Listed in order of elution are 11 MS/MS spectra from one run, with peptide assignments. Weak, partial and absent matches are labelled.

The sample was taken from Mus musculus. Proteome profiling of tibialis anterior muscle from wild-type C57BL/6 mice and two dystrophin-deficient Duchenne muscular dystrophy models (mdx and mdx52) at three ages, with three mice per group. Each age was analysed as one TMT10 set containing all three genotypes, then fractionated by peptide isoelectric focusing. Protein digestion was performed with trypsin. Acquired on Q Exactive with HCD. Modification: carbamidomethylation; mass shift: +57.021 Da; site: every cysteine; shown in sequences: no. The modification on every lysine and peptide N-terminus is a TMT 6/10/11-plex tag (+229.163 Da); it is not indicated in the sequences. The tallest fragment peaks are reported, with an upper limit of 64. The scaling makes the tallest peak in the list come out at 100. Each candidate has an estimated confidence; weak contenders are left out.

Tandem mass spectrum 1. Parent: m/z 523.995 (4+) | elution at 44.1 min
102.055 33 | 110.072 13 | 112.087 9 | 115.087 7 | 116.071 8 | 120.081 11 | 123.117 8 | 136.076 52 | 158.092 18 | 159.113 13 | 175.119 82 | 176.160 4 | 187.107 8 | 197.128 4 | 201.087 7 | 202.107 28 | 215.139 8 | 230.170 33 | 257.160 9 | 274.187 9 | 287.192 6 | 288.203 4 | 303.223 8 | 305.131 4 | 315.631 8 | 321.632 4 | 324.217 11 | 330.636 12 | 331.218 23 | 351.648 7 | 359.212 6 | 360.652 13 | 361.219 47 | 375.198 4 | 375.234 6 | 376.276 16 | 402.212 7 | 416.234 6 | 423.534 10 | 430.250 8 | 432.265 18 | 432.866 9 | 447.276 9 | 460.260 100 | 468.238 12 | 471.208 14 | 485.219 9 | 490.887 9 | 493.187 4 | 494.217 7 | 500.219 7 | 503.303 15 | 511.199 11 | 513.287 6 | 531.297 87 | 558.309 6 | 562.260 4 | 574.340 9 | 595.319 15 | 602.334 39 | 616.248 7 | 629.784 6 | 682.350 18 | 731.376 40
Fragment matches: y1 = 175.119, y2 = 274.187, y3 = 361.219, y5 = 595.319, y6 = 682.350, y9²⁺ = 511.199, b1 = 331.218, b2 = 460.260, b3 = 531.297, b4 = 602.334, b5 = 731.376, y1-NH3 = 158.092, y2-NH3 = 257.160, y11-H2O²⁺ = 616.248, b3-H2O = 513.287, a1 = 303.223, a2 = 432.265, a3 = 503.303, a4 = 574.340, internal SV-CO = 159.113, internal SV = 187.107, internal EA = 201.087, imm. E = 102.055, imm. R-NH3 = 112.087, imm. Y = 136.076, cleaved tag = 230.170
Candidates: {"TEAAEIVEGEDSAYSVR plus a calcium ion in place of two protons (+37.947 Da), site not determined": "highly likely, 90%"}
Protein match: Filamin-C (Flnc, Q8VHX6)
Residues: 2262-2278
Measured neutral mass: 2091.951 Da

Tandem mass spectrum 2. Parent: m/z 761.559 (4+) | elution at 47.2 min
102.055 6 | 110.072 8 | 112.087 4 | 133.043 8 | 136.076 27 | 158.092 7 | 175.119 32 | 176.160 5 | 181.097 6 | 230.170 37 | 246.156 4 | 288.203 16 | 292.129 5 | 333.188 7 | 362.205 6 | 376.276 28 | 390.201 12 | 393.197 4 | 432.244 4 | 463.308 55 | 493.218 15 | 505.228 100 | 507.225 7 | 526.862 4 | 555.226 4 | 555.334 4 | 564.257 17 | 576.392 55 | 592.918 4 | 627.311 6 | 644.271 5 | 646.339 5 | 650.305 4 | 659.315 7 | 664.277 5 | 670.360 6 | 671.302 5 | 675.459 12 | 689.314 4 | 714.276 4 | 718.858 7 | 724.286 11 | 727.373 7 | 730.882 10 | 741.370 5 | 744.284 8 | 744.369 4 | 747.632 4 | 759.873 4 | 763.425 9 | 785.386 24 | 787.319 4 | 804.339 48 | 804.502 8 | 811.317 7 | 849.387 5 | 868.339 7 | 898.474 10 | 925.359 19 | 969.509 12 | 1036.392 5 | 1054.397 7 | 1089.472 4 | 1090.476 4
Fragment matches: y1 = 175.119, y2 = 246.156, y3 = 333.188, y4 = 493.218, y5 = 564.257, y6 = 724.286, y7 = 811.317, y8 = 868.339, y9 = 925.359, b1 = 390.201, b2 = 505.228, b4 = 689.314, b5 = 804.339, b8 = 1089.472, y1-NH3 = 158.092, b4-H2O = 671.302, a1 = 362.205, internal YQ = 292.129, imm. E = 102.055, imm. R-NH3 = 112.087, imm. C(cam) = 133.043, imm. Y = 136.076, cleaved tag = 230.170, b8 M+1 = 1090.476
Candidates: {"CDPSDVGEYQCIIANEGGSCACSAR plus a calcium ion in place of two protons (+37.947 Da), site not determined": "highly likely, 90%"}
Protein match: Titin (Ttn, A2ASS6)
Residues: 5905-5929
Measured neutral mass: 3042.207 Da

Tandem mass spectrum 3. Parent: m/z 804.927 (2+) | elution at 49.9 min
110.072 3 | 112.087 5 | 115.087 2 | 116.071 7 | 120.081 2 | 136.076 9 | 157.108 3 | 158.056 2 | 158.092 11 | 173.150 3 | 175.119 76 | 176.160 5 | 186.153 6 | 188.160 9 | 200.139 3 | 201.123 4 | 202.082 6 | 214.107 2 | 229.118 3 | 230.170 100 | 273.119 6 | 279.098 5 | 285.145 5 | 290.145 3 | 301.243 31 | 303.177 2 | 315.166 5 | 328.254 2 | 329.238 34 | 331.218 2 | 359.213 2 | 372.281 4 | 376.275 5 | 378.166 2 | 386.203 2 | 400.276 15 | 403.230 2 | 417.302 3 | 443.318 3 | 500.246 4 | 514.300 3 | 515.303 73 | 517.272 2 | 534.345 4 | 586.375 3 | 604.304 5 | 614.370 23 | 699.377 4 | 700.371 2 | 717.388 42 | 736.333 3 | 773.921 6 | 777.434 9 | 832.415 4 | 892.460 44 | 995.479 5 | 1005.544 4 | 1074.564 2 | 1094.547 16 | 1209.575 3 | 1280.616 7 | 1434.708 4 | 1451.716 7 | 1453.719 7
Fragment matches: y1 = 175.119, y2 = 290.145, y3 = 403.230, y4 = 517.272, y5 = 604.304, y6 = 717.388, y7 = 832.415, y8 = 995.479, y9 = 1094.547, y10 = 1209.575, y11 = 1280.616, b1 = 329.238, b2 = 400.276, b3 = 515.303, b4 = 614.370, b5 = 777.434, b6 = 892.460, b7 = 1005.544, y1-H2O = 157.108, y1-NH3 = 158.092, y2-NH3 = 273.119, y3-NH3 = 386.203, y4-NH3 = 500.246, y6-H2O = 699.377, b8-H2O = 1074.564, a1 = 301.243, a2 = 372.281, a4 = 586.375, internal IS = 201.123, internal SN = 202.082, internal DI = 229.118, internal YD = 279.098, internal ISN = 315.166, internal DVY = 378.166, imm. R-NH3 = 112.087, imm. Y = 136.076, cleaved tag = 230.170
Candidates: {"VADVYDISNIDR": "almost certain, 99%"}
Calculated monoisotopic mass: 1607.8358 Da
Protein match: Creatine kinase S-type, mitochondrial (Ckmt2, Q6P8J7)
Residues: 364-375
Measured neutral mass: 1607.839 Da
Peptide ends: one end was not made by the enzyme

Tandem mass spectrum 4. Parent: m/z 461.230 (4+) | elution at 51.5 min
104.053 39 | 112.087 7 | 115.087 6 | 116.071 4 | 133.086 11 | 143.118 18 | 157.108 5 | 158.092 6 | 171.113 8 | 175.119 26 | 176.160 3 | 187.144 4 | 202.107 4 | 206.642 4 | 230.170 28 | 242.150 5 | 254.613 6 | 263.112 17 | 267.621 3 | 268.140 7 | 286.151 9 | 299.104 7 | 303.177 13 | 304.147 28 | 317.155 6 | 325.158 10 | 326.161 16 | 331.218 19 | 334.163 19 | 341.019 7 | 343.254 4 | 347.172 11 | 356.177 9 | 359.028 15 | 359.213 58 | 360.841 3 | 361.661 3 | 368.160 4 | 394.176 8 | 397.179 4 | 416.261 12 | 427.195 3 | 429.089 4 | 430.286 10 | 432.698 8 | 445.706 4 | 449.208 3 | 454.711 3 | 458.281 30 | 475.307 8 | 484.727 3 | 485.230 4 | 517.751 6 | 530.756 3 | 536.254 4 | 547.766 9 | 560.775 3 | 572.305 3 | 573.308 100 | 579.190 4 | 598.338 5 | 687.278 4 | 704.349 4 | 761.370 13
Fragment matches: y1 = 175.119, y2 = 303.177, y3 = 416.261, y8²⁺ = 449.208, y9²⁺ = 484.727, b1 = 359.213, b2 = 458.281, b3 = 573.308, b4 = 704.349, b5 = 761.370, y1-H2O = 157.108, y1-NH3 = 158.092, y2-NH3 = 286.151, y11-H2O²⁺ = 560.775, a1 = 331.218, a2 = 430.286, internal GL-CO = 143.118, internal GL = 171.113, internal LQ = 242.150, imm. M = 104.053, imm. R-NH3 = 112.087, cleaved tag = 230.170
Candidates: {"EVDMGLAADVGTLQR, carrying a calcium ion in place of two protons (+37.947 Da) at an undetermined site": "highly likely, 90%"}
Protein match: Delta(3,5)-Delta(2,4)-dienoyl-CoA isomerase, mitochondrial (Ech1, O35459)
Residues: 196-210
Measured neutral mass: 1840.891 Da

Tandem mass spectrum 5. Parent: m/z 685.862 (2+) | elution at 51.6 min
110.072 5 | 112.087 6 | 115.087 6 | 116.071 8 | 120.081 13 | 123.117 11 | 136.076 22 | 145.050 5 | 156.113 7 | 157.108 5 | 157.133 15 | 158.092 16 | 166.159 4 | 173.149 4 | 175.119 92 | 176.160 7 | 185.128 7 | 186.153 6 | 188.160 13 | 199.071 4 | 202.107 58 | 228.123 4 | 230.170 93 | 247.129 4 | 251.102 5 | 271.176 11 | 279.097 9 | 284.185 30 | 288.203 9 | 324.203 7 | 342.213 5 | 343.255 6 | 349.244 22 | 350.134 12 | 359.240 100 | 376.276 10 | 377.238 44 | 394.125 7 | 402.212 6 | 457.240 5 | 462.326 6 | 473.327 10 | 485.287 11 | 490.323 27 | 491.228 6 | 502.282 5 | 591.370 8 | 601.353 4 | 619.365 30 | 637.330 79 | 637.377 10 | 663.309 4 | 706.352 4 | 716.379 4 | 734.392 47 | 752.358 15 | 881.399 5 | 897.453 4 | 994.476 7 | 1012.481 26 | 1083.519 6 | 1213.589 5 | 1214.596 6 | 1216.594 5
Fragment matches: y1 = 175.119, y2 = 288.203, y3 = 359.240, y5 = 637.330, y6 = 752.358, y7 = 881.399, y8 = 994.476, b1 = 377.238, b2 = 490.323, b3 = 619.365, b4 = 734.392, b5 = 897.453, b6 = 1012.481, b7 = 1083.519, y1-H2O = 157.108, y1-NH3 = 158.092, y2-NH3 = 271.176, y3-NH3 = 342.213, y4-NH3 = 457.240, b3-H2O = 601.353, b4-H2O = 716.379, a1 = 349.244, a2 = 462.326, a3 = 591.370, internal AI-CO = 157.133, internal AI = 185.128, internal N[Deamidated]Y-CO = 251.102, internal N[Deamidated]Y = 279.097, internal YDA = 350.134, internal N[Deamidated]YD = 394.125, imm. R-NH3 = 112.087, imm. F = 120.081, imm. Y = 136.076, cleaved tag = 230.170
Candidates: {"FLEN[Deamidated]YDAIR": "almost certain, 99%"}
Calculated monoisotopic mass: 1369.7081 Da
Protein match: Ubiquitin carboxyl-terminal hydrolase isozyme L3 (Uchl3, Q9JKB1)
Residues: 137-145
Measured neutral mass: 1369.709 Da

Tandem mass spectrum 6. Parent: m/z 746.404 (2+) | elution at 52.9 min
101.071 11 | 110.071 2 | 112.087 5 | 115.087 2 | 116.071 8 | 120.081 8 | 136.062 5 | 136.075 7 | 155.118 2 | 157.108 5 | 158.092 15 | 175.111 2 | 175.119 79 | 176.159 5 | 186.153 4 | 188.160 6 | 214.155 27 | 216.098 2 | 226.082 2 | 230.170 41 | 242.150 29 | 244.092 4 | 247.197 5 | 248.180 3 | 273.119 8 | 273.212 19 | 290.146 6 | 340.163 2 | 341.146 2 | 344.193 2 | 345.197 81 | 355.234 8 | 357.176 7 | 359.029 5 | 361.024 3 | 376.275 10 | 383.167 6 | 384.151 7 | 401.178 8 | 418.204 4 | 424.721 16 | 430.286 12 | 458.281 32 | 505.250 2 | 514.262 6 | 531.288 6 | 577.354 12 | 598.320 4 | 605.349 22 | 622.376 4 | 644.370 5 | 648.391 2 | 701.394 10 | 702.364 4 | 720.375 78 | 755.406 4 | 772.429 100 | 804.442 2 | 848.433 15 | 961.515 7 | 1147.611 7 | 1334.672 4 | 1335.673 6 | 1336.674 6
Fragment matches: y1 = 175.119, y2 = 290.146, y3 = 418.204, y4 = 531.288, y5 = 644.370, y6 = 772.429, y9 = 1147.611, b1 = 345.197, b2 = 458.281, b3 = 605.349, b4 = 720.375, b5 = 848.433, b6 = 961.515, y1-H2O = 157.108, y1-NH3 = 158.092, y2-NH3 = 273.119, y3-NH3 = 401.178, y4-NH3 = 514.262, y6-NH3 = 755.406, b4-H2O = 702.364, a2 = 430.286, a3 = 577.354, internal QI-CO = 214.155, internal DQ-CO = 216.098, internal QI = 242.150, internal DQ = 244.092, internal QII = 355.234, internal DQI = 357.176, imm. Q = 101.071, imm. R-NH3 = 112.087, imm. F = 120.081, cleaved tag = 230.170
Candidates: {"DLFDQIIQDR": "more likely than not, 75%"}
Measured neutral mass: 1490.793 Da

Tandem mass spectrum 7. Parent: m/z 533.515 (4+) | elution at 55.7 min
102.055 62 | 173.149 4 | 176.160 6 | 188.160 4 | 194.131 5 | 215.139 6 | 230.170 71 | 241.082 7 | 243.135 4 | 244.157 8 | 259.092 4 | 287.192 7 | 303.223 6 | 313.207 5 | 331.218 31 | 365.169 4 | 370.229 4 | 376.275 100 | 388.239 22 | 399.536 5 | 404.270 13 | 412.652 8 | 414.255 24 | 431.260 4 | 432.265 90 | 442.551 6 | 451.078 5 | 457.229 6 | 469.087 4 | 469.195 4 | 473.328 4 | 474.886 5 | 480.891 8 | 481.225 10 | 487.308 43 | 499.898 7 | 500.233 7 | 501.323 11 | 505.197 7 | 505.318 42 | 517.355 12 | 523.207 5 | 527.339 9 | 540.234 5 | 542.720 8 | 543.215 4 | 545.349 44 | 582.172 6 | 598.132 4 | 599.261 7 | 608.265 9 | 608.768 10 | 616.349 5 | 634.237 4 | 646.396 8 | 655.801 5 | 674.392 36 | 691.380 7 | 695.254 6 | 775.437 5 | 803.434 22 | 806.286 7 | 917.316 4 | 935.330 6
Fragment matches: y1 = 376.275, y2 = 505.318, y4 = 691.380, y8²⁺ = 608.265, b1 = 331.218, b2 = 432.265, b3 = 545.349, b4 = 674.392, b5 = 803.434, y2-H2O = 487.308, y2-H2O²⁺ = 244.157, y3-H2O = 616.349, y7-H2O²⁺ = 542.720, y7-NH3²⁺ = 543.215, y8-H2O²⁺ = 599.261, y9-H2O²⁺ = 655.801, b2-H2O = 414.255, b3-H2O = 527.339, a1 = 303.223, a2 = 404.270, a3 = 517.355, a4 = 646.396, a5 = 775.437, internal TL = 215.139, internal EE-H2O = 241.082, internal LE = 243.135, internal EE = 259.092, internal EED[Cation:Ca]G = 469.087, imm. E = 102.055, cleaved tag = 230.170, y8²⁺ M+1 = 608.768
Candidates: {"TTLEELLEEDGEEK plus a calcium ion in place of two protons (+37.947 Da), site not determined": "highly likely, 90%"}
Protein match: Titin (Ttn, A2ASS6)
Residues: 1267-1280
Measured neutral mass: 2130.031 Da

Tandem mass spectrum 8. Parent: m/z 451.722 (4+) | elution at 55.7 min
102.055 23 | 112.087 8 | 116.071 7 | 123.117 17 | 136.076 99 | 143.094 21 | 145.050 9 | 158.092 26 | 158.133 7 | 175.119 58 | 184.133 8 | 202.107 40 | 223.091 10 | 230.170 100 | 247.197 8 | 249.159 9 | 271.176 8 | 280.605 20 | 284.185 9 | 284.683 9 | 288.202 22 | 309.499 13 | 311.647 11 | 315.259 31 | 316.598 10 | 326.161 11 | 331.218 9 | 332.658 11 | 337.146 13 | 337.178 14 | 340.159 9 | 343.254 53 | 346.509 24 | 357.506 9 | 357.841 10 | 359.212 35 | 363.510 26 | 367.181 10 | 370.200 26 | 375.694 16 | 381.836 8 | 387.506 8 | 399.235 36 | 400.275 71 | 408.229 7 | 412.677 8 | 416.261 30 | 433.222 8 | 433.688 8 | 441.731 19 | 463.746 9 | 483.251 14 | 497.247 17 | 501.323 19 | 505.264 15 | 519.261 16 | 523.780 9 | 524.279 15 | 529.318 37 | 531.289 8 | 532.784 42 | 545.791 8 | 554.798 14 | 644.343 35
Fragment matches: y1 = 175.119, y2 = 288.202, y3 = 416.261, y4 = 531.289, b1 = 343.254, b2 = 400.275, b3 = 529.318, b4 = 644.343, y1-NH3 = 158.092, y2-NH3 = 271.176, y3-NH3 = 399.235, y7-H2O²⁺ = 433.688, a1 = 315.259, a3 = 501.323, imm. E = 102.055, imm. R-NH3 = 112.087, imm. Y = 136.076, cleaved tag = 230.170
Candidates: {"IGEDYISDLDQLR with a calcium ion in place of two protons (+37.947 Da) (unlocalised)": "highly likely, 90%"}
Protein match: Glycogen phosphorylase, muscle form (Pygm, Q9WUB3)
Residues: 508-520
Measured neutral mass: 1802.859 Da

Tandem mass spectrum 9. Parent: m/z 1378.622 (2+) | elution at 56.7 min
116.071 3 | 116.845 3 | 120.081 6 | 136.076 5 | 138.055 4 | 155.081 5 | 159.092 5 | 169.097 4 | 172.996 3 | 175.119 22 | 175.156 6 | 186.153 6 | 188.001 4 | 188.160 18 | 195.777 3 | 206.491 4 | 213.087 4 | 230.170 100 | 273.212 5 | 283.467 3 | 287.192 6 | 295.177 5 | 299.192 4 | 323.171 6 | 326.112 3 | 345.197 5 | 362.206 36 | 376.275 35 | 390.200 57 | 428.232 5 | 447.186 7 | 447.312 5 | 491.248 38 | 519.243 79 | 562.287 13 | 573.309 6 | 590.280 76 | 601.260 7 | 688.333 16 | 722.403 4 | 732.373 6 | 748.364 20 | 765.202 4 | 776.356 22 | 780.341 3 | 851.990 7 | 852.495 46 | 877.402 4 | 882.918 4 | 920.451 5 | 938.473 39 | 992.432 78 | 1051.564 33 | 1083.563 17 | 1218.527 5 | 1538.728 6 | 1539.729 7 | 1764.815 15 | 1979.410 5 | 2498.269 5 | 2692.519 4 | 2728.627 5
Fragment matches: y1 = 175.119, y7 = 938.473, y13 = 1538.728, y15 = 1764.815, y15²⁺ = 882.918, b1 = 390.200, b2 = 519.243, b3 = 590.280, b4 = 776.356, b5 = 877.402, b6 = 992.432, b8 = 1218.527, a1 = 362.206, a2 = 491.248, a3 = 562.287, a4 = 748.364, internal PG = 155.081, internal PA = 169.097, internal DP = 213.087, internal PGPA = 323.171, internal PAYD = 447.186, internal PGPAYD = 601.260, imm. F = 120.081, imm. Y = 136.076, imm. W = 159.092, cleaved tag = 230.170, y13 M+1 = 1539.729
Candidates: {"CEAWTDPEPGPAYDLTFCE[Methyl]VR": "less likely, 35%"}
Measured neutral mass: 2755.229 Da

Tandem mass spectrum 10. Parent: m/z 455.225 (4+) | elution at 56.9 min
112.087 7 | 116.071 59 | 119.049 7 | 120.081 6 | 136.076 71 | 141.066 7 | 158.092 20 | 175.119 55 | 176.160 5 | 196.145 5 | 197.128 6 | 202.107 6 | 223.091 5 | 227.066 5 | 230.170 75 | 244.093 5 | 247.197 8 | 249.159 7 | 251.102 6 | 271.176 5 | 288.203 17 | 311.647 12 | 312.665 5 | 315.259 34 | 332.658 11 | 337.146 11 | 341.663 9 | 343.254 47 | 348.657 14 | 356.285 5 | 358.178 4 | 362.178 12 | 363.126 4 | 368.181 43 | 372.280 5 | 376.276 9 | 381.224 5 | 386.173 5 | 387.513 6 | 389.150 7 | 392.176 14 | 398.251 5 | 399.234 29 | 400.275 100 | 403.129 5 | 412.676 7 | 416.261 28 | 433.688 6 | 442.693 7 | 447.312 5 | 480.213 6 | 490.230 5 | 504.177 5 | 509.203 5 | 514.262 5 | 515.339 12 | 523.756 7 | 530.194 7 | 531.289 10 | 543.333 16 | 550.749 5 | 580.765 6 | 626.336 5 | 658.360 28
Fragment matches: y1 = 175.119, y2 = 288.203, y3 = 416.261, y4 = 531.289, y7²⁺ = 442.693, y9²⁺ = 580.765, b1 = 343.254, b2 = 400.275, b4 = 658.360, y1-NH3 = 158.092, y2-NH3 = 271.176, y3-H2O = 398.251, y3-NH3 = 399.234, y4-NH3 = 514.262, y7-H2O²⁺ = 433.688, y8-H2O²⁺ = 490.230, a1 = 315.259, a2 = 372.280, internal DQ = 244.093, imm. R-NH3 = 112.087, imm. Y = 136.076, cleaved tag = 230.170
Candidates: {"IGEEYISDLDQLR + a calcium ion in place of two protons (+37.947 Da) (site open)": "highly likely, 90%"}
Protein match: Glycogen phosphorylase, muscle form (PYGM, P00489)
Residues: 508-520
Measured neutral mass: 1816.871 Da

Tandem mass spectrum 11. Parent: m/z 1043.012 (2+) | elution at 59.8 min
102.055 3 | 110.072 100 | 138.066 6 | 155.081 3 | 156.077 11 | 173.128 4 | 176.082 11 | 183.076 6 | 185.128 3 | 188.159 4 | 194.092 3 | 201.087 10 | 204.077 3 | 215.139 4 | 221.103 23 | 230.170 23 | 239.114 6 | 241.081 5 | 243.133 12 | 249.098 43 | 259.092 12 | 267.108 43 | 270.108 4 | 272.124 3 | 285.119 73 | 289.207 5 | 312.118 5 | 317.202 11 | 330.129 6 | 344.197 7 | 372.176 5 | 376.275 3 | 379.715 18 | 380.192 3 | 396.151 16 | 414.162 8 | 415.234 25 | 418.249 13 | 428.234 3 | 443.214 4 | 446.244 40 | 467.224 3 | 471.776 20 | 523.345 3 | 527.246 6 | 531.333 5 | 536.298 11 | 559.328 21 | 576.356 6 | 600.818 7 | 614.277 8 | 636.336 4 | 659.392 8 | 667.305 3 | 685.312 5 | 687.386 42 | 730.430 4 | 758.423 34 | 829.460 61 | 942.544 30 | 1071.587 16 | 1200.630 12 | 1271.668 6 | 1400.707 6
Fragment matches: y2 = 285.119, y3 = 414.162, y4 = 527.246, y5 = 614.277, y6 = 685.312, b1 = 317.202, b2 = 446.244, b3 = 559.328, b4 = 687.386, b5 = 758.423, b6 = 829.460, b7 = 942.544, b8 = 1071.587, b9 = 1200.630, b10 = 1271.668, b11 = 1400.707, y2-H2O = 267.108, y3-H2O = 396.151, y6-H2O = 667.305, b2-H2O = 428.234, a1 = 289.207, a2 = 418.249, a3 = 531.333, a4 = 659.392, a5 = 730.430, internal EA-H2O = 183.076, internal AL = 185.128, internal EA = 201.087, internal EL-CO = 215.139, internal EE-H2O = 241.081, internal EL = 243.133, internal EE = 259.092, internal AEA = 272.124, internal EEA-H2O = 312.118, internal EEA = 330.129, internal LEE = 372.176, internal LEH = 380.192, internal ALEE = 443.214, internal SLEH = 467.224, imm. E = 102.055, imm. H = 110.072, cleaved tag = 230.170
Candidates: {"SELQAALEEAEASLEHE": "almost certain, 99%"}
Calculated monoisotopic mass: 2084.0112 Da
Protein match: Myosin-1 (Myh1, Q5SX40)
Residues: 1545-1561
Measured neutral mass: 2084.009 Da
Peptide ends: one end was not made by the enzyme